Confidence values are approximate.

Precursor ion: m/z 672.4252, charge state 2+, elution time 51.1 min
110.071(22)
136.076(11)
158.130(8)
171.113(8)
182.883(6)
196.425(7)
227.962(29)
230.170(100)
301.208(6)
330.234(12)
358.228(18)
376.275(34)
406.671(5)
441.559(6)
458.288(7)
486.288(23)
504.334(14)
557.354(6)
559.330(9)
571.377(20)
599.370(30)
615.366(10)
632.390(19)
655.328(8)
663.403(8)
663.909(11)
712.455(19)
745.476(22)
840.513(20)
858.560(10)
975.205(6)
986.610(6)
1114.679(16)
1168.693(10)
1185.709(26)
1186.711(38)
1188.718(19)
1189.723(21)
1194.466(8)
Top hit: [TMT6plex]-QQLLQQK[TMT6plex] - tentative, 50%; else [TMT6plex]-QQILQQK[TMT6plex] - tentative, 50%
Measured neutral mass: 1342.836 Da
Fragment annotation under the best match: 230.17 -> cleaved tag, 330.23 -> a1, 358.23 -> b1, 376.28 -> y1, 458.29 -> a2, 486.29 -> b2, 504.33 -> y2, 571.38 -> a3, 599.37 -> b3, 615.37 -> y3-NH3, 632.39 -> y3, 663.91 -> precursor-NH3²⁺, 712.46 -> b4, 745.48 -> y4, 840.51 -> b5, 858.56 -> y5, 986.61 -> y6

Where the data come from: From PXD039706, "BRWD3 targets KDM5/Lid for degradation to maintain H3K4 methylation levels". The sample was prepared from Drosophila melanogaster. The sample: material: embryos; time: 18-24 h after egg laying; extract: anti-HA immunoprecipitation; mixed conditions: BRWD3-HA IP and Oregon-R control IP, 3 replicates each. The digest was prepared with trypsin. MS2 spectra: HCD, acquired on Orbitrap Fusion.